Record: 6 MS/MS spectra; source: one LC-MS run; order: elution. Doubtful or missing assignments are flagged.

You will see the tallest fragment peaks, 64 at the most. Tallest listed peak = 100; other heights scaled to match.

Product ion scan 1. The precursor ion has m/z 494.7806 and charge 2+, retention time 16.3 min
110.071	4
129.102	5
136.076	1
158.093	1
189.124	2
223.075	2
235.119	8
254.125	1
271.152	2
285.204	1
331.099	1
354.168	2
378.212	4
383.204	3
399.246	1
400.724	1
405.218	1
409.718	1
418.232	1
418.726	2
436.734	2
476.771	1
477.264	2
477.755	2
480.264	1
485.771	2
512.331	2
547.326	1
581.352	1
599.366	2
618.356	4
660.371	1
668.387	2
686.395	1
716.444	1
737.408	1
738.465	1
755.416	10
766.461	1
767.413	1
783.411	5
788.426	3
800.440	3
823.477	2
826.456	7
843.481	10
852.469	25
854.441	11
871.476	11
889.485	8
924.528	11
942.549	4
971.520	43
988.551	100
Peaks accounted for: 189.124 [y2], 254.125 [b2-NH3], 271.152 [b2], 399.246 [b3], 400.724 [b7++], 485.771 [p-H2O++], 512.331 [b4], 581.352 [b5-H2O], 599.366 [b5], 668.387 [b6-H2O], 686.395 [b6], 783.411 [b7-NH3], 800.440 [b7], 843.481 [a8], 854.441 [b8-NH3], 871.476 [b8], 988.551 [p]
Best hit: NRKLSSNAV (confidence 90%)
PTMs: none; Cleavages seen: 7 of 8

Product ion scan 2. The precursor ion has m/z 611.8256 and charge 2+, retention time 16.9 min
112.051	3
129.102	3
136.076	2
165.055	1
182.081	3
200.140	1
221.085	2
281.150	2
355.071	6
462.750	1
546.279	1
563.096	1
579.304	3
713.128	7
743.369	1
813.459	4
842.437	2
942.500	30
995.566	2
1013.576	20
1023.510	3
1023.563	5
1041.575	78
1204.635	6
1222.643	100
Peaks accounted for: 136.076 [imm(Y)], 182.081 [y1], 200.140 [b2], 281.150 [y2], 462.750 [b8-H2O++], 813.459 [b7], 942.500 [b8], 1013.576 [a9], 1023.510 [y8], 1023.563 [b9-H2O], 1041.575 [b9], 1222.643 [p]
Best hit: AKKREAEEVY (confidence 90%)
PTMs: none; Cleavages seen: 4 of 9

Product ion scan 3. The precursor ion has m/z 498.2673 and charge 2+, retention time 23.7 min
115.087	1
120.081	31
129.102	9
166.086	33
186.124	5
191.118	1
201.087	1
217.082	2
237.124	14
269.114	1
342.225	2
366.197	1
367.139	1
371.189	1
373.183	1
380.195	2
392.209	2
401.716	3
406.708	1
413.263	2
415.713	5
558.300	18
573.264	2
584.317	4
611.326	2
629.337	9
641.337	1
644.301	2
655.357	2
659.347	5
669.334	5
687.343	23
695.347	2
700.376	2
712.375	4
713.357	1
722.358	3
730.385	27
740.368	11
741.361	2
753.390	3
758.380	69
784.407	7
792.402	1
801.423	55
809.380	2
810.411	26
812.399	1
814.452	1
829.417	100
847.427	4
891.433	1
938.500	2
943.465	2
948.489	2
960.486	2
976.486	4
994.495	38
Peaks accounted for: 186.124 [b2], 269.114 [y2], 753.390 [y6], 792.402 [y7-H2O], 810.411 [y7], 814.452 [b8], 938.500 [y8]
Best hit: GKGTNRISY (confidence 60%) / GKREQKSY (confidence 25%)
Likely co-fragmented peptide: GKRTDEAAF, 2+, precursor 497.75. Ions: 166.086 [y1], 237.124 [y2], 342.225 [b3], 558.300 [b5], 687.343 [b6], 758.380 [b7], 809.380 [y7], 829.417 [b8]

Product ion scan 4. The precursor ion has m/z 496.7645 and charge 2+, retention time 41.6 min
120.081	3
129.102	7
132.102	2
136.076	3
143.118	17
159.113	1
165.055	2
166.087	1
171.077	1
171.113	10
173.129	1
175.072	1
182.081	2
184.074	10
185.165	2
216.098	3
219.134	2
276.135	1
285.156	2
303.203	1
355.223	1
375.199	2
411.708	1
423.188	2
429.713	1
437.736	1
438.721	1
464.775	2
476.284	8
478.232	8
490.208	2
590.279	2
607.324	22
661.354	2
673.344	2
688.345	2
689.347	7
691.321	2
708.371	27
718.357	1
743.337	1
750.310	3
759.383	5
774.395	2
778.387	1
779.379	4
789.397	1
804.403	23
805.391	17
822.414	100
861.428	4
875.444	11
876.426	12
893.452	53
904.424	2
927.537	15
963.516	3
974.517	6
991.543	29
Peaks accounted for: 132.102 [y1], 143.118 [a2], 171.113 [b2], 216.098 [internal NT], 219.134 [y2], 285.156 [b3], 411.708 [y7++], 438.721 [y8-NH3++], 476.284 [y4], 607.324 [y5], 673.344 [b6], 708.371 [y6], 774.395 [b7], 804.403 [y7-H2O], 805.391 [y7-NH3], 822.414 [y7], 861.428 [b8], 875.444 [y8-H2O], 876.426 [y8-NH3], 893.452 [y8]
Best hit: VANTMRTSL (confidence 99%)
PTMs: none; Cleavages seen: 8 of 8

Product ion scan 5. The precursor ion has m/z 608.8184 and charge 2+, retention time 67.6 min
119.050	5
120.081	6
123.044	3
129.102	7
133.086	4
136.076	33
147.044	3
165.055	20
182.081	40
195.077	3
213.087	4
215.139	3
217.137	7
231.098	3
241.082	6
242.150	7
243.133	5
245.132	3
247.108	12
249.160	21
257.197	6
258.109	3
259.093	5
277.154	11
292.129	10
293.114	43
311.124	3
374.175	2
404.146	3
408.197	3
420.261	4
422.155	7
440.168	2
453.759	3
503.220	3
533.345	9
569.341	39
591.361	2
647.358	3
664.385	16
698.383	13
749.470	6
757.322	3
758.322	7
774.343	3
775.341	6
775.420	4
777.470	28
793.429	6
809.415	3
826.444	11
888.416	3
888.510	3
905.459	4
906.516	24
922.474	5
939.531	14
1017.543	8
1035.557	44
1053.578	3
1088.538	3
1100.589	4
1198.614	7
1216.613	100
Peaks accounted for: 136.076 [imm(Y)], 182.081 [y1], 215.139 [internal IE-CO], 217.137 [internal LM-CO], 231.098 [internal EE-CO], 241.082 [internal EE-H2O], 243.133 [internal IE], 245.132 [internal LM], 249.160 [internal YL-CO], 257.197 [b2], 259.093 [internal EE], 277.154 [internal YL], 293.114 [y2-H2O], 311.124 [y2], 374.175 [internal MIE], 408.197 [internal YLM], 420.261 [b3], 422.155 [y3-H2O], 440.168 [y3], 453.759 [b7++], 503.220 [internal MIEE], 533.345 [b4], 647.358 [b5-NH3], 664.385 [b5], 749.470 [a6], 777.470 [b6], 888.510 [b7-H2O], 906.516 [b7], 1017.543 [b8-H2O], 1035.557 [b8], 1088.538 [y8]
Best hit: KKYLMIEEY (confidence 99%)
PTMs: none; Cleavages seen: 8 of 8

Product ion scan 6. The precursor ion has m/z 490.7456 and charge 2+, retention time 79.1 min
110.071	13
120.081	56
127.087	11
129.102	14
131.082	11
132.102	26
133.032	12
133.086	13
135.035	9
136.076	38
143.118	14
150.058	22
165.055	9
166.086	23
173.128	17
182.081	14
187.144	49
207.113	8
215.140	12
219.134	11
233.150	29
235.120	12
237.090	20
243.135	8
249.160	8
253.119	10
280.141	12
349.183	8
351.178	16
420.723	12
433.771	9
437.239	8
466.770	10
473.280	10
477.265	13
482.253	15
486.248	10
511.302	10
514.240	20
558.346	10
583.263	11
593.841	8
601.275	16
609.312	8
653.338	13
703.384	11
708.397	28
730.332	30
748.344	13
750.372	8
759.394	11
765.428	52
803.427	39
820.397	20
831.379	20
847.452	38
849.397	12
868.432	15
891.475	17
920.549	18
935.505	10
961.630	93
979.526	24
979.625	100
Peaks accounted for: 110.071 [imm(H)], 120.081 [imm(F)], 132.102 [y1], 136.076 [imm(Y)], 215.140 [y2-H2O], 233.150 [y2], 280.141 [b3], 351.178 [b4], 486.248 [a5], 514.240 [b5], 583.263 [b6-H2O], 601.275 [b6], 730.332 [b7-H2O], 748.344 [b7], 820.397 [y7-H2O], 831.379 [b8-H2O], 849.397 [b8]
Best hit: AAHAYSFTL (confidence 99%)
PTMs: none; Cleavages seen: 6 of 8

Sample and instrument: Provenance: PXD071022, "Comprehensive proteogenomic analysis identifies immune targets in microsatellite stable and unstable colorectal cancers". The origin of the sample is Homo sapiens. Experimental condition: material: primary tumor tissue (colon); clinical group: colorectal adenocarcinoma; extract: HLA class I peptides (W6/32 immunoprecipitation). Was there a digestion step? No, the peptides were measured without protease treatment. The instrument in this experiment was Orbitrap Ascend.